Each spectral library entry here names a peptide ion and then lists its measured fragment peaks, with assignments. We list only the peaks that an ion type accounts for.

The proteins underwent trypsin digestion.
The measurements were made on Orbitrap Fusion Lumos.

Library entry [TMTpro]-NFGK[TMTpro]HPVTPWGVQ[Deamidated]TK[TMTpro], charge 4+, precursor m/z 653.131
<1120.632, 13> <y(7)>
<1023.577, 6> <y(6)>
<915.516, 9> <b(11)^2>
<837.497, 26> <y(5)>
<780.478, 5> <y(4)>
<745.440, 10> <b(8)^2>
<736.435, 18> <b(8)-H2O^2>
<694.921, 16> <b(7)^2>
<681.411, 43> <y(3)>
<610.682, 18> <b(11)^3>
<596.857, 100> <b(5)^2>
<552.366, 40> <y(2)>
<528.327, 58> <b(4)^2>
<497.297, 20> <b(8)^3>
<463.613, 16> <b(7)^3>
<451.319, 53> <y(1)>
<430.592, 17> <b(6)^3>
<398.241, 42> <b(5)^3>
<341.160, 10> <internal PWG>
<305.214, 6> <whole tag>
<298.175, 5> <internal PVT>
<284.139, 11> <internal PW>
<256.144, 10> <internal PW-CO>
<235.120, 4> <internal HP>
<110.071, 15> <Imm-H>
Posterior probability: 99%

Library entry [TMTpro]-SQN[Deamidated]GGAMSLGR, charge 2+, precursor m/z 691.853
<1038.484, 5> <b(8)>
<1020.471, 4> <b(8)-H2O>
<991.463, 5> <y(10)>
<974.432, 2> <y(10)-NH3>
<951.454, 4> <b(7)>
<863.403, 13> <y(9)>
<846.377, 3> <y(9)-NH3>
<845.391, 5> <y(9)-H2O>
<820.413, 8> <b(6)>
<792.420, 1> <a(6)>
<748.376, 100> <y(8)>
<730.364, 2> <y(8)-H2O>
<682.845, 6> <precursor-H2O^2>
<635.331, 25> <b(3)>
<634.330, 2> <y(6)>
<563.295, 3> <y(5)>
<546.268, 1> <y(5)-NH3>
<520.305, 5> <b(2)>
<432.255, 2> <y(4)>
<415.230, 2> <y(4)-NH3>
<392.245, 9> <b(1)>
<364.251, 1> <a(1)>
<345.224, 2> <y(3)>
<328.197, 2> <y(3)-NH3>
<305.214, 3> <whole tag>
<232.140, 2> <y(2)>
<215.114, 3> <y(2)-NH3>
<175.119, 5> <y(1)>
Posterior probability: 99%

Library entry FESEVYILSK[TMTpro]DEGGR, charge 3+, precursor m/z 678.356
<1441.801, 11> <y(10)>
<1165.648, 16> <y(8)>
<1052.570, 11> <y(7)>
<943.495, 12> <y(14)^2>
<878.972, 87> <y(13)^2>
<826.449, 11> <y(12)-H2O^2>
<770.936, 43> <y(11)^2>
<721.399, 100> <y(10)^2>
<639.868, 67> <y(9)^2>
<583.330, 47> <y(8)^2>
<533.232, 13> <y(5)>
<526.784, 37> <y(7)^2>
<493.193, 10> <b(4)>
<475.180, 20> <b(4)-H2O>
<418.204, 41> <y(4)>
<364.150, 14> <b(3)>
<346.142, 15> <b(3)-H2O>
<316.150, 17> <internal SEV>
<305.214, 25> <whole tag>
<289.161, 17> <y(3)>
<277.118, 51> <b(2)>
<249.123, 72> <a(2)>
<217.082, 26> <internal ES>
<136.076, 29> <Imm-Y>
<120.081, 77> <Imm-F>
Posterior probability: 99%